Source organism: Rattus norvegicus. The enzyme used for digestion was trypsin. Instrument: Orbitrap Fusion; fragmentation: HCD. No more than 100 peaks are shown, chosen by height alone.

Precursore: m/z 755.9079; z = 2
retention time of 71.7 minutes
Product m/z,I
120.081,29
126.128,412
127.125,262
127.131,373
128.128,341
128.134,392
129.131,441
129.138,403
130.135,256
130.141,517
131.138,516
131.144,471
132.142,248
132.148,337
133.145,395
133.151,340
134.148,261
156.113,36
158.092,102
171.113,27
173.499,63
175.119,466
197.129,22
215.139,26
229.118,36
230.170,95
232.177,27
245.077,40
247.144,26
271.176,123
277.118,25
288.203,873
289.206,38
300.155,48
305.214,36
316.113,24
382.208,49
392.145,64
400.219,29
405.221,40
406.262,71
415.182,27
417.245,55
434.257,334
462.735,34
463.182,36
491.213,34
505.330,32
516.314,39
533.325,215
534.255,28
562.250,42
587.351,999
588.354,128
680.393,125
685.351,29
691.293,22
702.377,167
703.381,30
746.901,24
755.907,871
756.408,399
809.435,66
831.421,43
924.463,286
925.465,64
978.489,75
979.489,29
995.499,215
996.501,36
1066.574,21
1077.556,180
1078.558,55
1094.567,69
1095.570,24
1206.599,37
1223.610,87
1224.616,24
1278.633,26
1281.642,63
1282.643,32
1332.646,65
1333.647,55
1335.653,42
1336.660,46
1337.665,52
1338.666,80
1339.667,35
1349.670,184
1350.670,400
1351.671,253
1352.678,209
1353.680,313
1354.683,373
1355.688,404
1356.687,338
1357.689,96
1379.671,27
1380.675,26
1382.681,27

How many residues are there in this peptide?
Its length is 10 residues.

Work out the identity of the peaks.
y1 175.12
y2 288.20
y3 417.25
y4 516.31
y5 587.35
y6 702.38
y7 831.42
y8 978.49
y9 1077.56
b1 434.26
b2 533.33
b3 680.39
b4 809.44
b5 924.46
b6 995.50
b7 1094.57
b8 1223.61
y1-NH3 158.09
y2-NH3 271.18
y3-NH3 400.22
y6-NH3 685.35
a1 406.26
a2 505.33
a7 1066.57
prec-H2O 2+ 746.90
prec 2+ 755.91
int(AV) 171.11
int(VE) 229.12
int(ED) 245.08
int(VF) 247.14
int(FE) 277.12
int(AVE) 300.16
int(EDA) 316.11
int(FED) 392.15
int(EDAV) 415.18
int(FEDA) 463.18
int(VFED) 491.21
Imm-F 120.08
intact tag 305.21
tag reporter 126.13
tag reporter 127.13
tag reporter 127.13
tag reporter 128.13
tag reporter 128.13
tag reporter 129.13
tag reporter 129.14
tag reporter 130.14
tag reporter 130.14
tag reporter 131.14
tag reporter 131.14
tag reporter 132.14
tag reporter 132.15
tag reporter 133.15
tag reporter 133.15
tag reporter 134.15
y2 iso1 289.21
y5 iso1 588.35
y6 iso1 703.38
prec 2+ iso1 756.41
b5 iso1 925.47
y8 iso1 979.49
b6 iso1 996.50
y9 iso1 1078.56
b7 iso1 1095.57
b8 iso1 1224.62

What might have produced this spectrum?
* (+304.21)-EVFEDAVEIR: 99%

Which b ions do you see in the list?
b1, b2, b3, b4, b5, b6, b7 and b8.

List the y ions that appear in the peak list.
y1, y2, y3, y4, y5, y6, y7, y8 and y9.

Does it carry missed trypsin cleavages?
Count: 0.

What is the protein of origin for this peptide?
Nucleolin (Ncl, P13383), residues 415 to 424; it is shared, with other genes numbering 2.